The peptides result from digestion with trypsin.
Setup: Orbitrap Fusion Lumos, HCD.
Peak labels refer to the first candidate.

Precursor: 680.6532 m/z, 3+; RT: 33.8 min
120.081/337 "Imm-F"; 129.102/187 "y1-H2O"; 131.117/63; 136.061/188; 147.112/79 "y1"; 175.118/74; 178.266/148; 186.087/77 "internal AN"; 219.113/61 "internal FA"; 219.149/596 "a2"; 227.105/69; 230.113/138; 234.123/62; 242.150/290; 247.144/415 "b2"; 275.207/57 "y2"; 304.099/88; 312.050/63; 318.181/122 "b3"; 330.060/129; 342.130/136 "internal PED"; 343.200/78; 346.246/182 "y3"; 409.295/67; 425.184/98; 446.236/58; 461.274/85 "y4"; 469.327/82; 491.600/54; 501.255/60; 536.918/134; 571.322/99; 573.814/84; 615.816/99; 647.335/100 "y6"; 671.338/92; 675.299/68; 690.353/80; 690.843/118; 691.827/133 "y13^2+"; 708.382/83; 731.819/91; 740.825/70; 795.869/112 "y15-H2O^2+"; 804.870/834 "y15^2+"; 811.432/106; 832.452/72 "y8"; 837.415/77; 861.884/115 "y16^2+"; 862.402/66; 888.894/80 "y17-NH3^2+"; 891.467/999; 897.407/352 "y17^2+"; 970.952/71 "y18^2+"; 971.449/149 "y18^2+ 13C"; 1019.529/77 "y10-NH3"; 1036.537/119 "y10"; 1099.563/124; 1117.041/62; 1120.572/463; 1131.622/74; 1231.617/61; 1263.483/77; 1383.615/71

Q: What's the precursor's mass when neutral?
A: 2038.938 Da = 3 × (m/z − 1.00728).

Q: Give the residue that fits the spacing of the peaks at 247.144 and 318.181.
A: It works out to 71.037, which fits alanine (A) (residue mass 71.037).

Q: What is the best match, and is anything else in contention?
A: VFANPEDC(cam)AGFGKGEN(deam)AKK, 99%

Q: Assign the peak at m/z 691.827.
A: Ion: y13^2+. m/z: 691.827. Corresponds to the last 13 residues (DCAGFGKGENAKK), charge 2+.

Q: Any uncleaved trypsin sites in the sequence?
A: Yes, 2: after K13 and K18.

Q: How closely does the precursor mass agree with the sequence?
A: Compared with the calculated m/z (680.6546), the error amounts to -2.0 ppm.